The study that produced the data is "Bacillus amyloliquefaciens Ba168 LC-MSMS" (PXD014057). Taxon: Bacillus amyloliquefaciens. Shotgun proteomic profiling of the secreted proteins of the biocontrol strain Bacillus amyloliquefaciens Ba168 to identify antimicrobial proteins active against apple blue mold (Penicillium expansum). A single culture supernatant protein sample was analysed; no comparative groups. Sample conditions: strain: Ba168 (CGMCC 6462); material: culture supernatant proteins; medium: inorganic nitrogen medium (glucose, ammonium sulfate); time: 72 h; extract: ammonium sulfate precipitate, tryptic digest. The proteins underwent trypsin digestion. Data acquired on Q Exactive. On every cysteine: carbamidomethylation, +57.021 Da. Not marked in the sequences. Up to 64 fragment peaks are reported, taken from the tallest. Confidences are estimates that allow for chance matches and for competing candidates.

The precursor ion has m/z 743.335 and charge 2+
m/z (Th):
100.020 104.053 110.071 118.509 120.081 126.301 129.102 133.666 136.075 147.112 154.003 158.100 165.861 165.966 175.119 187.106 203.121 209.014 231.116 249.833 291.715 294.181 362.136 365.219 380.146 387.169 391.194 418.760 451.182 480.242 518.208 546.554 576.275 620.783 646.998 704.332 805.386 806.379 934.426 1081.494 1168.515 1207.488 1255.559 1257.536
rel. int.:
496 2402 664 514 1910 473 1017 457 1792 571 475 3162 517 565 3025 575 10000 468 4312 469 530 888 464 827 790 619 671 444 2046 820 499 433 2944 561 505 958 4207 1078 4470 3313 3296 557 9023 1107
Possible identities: {"MVSSFETQGQTDR": "99%"}
Molecular formula: C60H96N18O24S
Monoisotopic mass: 1484.6566 Da
Bonds covered: 9 of 12
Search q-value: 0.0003
Source protein: Anti-sigma factor (PV946_11715, A0AAP3YEU1)
Identified fragments: 175.119 (y1+) | 391.194 (y3+) | 576.275 (y5+) | 704.332 (y6+) | 805.386 (y7+) | 934.426 (y8+) | 1081.494 (y9+) | 1168.515 (y10+) | 1255.559 (y11+) | 231.116 (b2+) | 387.169 (b4-H2O+) | 203.121 (a2+) | 187.106 (int(VS)) | 451.182 (int(SSFE)) | 104.053 (M immonium) | 120.081 (F immonium)